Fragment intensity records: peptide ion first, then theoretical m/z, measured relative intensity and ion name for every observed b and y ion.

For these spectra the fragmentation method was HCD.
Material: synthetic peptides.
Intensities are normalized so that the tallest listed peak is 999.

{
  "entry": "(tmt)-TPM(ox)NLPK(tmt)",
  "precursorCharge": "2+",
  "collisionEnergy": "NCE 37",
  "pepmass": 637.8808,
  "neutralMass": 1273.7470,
  "masses": [331.22,376.28,472.78,473.33,575.31,586.41,689.35,700.46,802.43,944.54],
  "heights": [969,80,120,999,10,90,40,100,50,100],
  "annotation": ["b1","y1","y6²⁺","y2","b3","y3","b4","y4","b5","y6"]
}

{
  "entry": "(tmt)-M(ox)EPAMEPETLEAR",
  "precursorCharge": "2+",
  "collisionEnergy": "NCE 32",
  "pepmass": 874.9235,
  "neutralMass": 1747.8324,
  "masses": [175.12,246.16,375.20,377.21,488.28,506.25,589.33,622.30,674.34,805.38,815.43,934.42,944.47,1075.51,1146.55,1160.52,1243.60,1261.56,1372.64,1374.65,1503.69,1574.73],
  "heights": [260,420,30,160,30,270,230,30,60,100,589,330,110,90,60,60,999,30,240,30,60,40],
  "annotation": ["y1","y2","y3","b1","y4","b2","y5","y11²⁺","b4","b5","y7","b6","y8","y9","y10","b8","y11","b9","y12","b10","b11","b12"]
}

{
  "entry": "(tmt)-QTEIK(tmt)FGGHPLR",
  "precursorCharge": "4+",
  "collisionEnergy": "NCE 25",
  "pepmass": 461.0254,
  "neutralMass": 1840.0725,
  "masses": [120.08,175.12,193.13,261.66,385.26,392.22,486.28,529.83,570.85,588.32,603.37,627.39,631.88,636.36,660.39,728.92,783.43],
  "heights": [166,83,250,83,999,83,416,500,250,250,83,83,166,166,916,166,83],
  "annotation": ["imm F","y1","y3²⁺","y4²⁺","y3","y7²⁺","b9³⁺","b5²⁺","y8²⁺","b3","b6²⁺","y9²⁺","b7²⁺","y6","b8²⁺","b9²⁺","y7"]
}

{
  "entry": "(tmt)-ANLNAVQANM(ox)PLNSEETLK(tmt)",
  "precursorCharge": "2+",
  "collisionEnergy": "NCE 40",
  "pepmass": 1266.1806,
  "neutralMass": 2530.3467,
  "masses": [301.21,376.28,415.25,489.36,528.33,590.41,642.38,713.41,719.45,812.48,848.49,935.52,940.54,1011.58,1049.57,1125.62,1259.70,1272.66],
  "heights": [310,719,619,300,380,360,999,879,190,599,130,190,420,190,150,270,270,30],
  "annotation": ["b1","y1","b2","y2","b3","y3","b4","b5","y4","b6","y5","y6","b7","b8","y7","b9","y9","b10"]
}

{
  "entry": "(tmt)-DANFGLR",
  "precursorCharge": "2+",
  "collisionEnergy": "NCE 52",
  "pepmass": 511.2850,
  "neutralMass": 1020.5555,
  "masses": [175.12,288.20,345.20,416.23,492.29,530.28,606.34,677.37,734.37],
  "heights": [779,50,579,440,60,999,20,280,100],
  "annotation": ["y1","y2","b1","b2","y4","b3","y5","y6","b5"]
}

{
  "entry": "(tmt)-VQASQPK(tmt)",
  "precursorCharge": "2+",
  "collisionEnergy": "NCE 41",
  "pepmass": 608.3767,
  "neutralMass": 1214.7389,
  "masses": [329.24,376.28,457.30,473.33,528.33,601.39,615.37,688.42,743.42,759.46,887.51],
  "heights": [340,60,400,999,200,50,260,210,350,130,110],
  "annotation": ["b1","y1","b2","y2","b3","y3","b4","y4","b5","y5","y6"]
}

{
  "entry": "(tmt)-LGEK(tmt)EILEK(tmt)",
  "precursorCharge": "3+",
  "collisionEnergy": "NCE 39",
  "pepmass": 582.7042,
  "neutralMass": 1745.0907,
  "masses": [343.25,376.28,400.28,443.79,505.32,508.31,529.32,564.86,609.40,618.40,621.40,673.92,685.92,702.43,731.49,860.53,1015.62,1128.70,1241.79],
  "heights": [484,687,109,172,453,999,250,546,343,531,312,78,312,640,297,172,47,31,31],
  "annotation": ["b1","y1","b2","b4²⁺","y2","b5²⁺","b3","b6²⁺","y6²⁺","y3","b7²⁺","y7²⁺","b8²⁺","y8²⁺","y4","y5","b5","b6","b7"]
}

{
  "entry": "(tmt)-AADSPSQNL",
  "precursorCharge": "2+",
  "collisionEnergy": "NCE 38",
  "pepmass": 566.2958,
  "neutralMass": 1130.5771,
  "masses": [132.10,246.14,301.21,372.24,487.27,574.30,671.36,758.39,886.45,1000.49],
  "heights": [30,100,60,60,569,999,40,220,130,20],
  "annotation": ["y1","y2","b1","b2","b3","b4","b5","b6","b7","b8"]
}

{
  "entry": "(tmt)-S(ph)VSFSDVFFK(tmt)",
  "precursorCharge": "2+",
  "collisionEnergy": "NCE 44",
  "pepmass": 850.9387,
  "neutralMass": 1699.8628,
  "masses": [376.28,397.17,523.34,670.41,769.48,884.51,932.40,971.54,1118.61,1205.64],
  "heights": [999,290,649,480,320,80,40,100,30,50],
  "annotation": ["y1","b1","y2","y3","y4","y5","b6","y6","y7","y8"]
}

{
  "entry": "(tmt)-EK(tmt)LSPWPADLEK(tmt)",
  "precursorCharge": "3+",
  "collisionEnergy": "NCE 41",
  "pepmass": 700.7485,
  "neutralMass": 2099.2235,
  "masses": [358.74,376.28,415.28,451.26,458.80,505.32,507.32,600.36,618.40,648.89,684.41,716.47,733.43,741.92,804.47,829.55,901.52,916.59,1087.60,1184.65,1199.72,1271.68,1482.84],
  "heights": [290,649,350,40,999,440,180,280,619,30,20,300,400,100,360,210,849,240,60,70,50,30,10],
  "annotation": ["b2²⁺","y1","b3²⁺","y6²⁺","b4²⁺","y2","b5²⁺","b6²⁺","y3","b7²⁺","b8²⁺","b2","y4","b9²⁺","y5","b3","y6","b4","y7","y8","b6","y9","b9"]
}

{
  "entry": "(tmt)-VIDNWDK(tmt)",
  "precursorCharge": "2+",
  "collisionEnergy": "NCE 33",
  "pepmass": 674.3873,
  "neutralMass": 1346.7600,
  "masses": [329.24,376.28,442.32,491.30,557.35,671.39,677.38,791.42,857.47,906.45,972.50,1019.54],
  "heights": [739,999,250,140,619,90,70,280,30,120,170,160],
  "annotation": ["b1","y1","b2","y2","b3","b4","y3","y4","b5","y5","b6","y6"]
}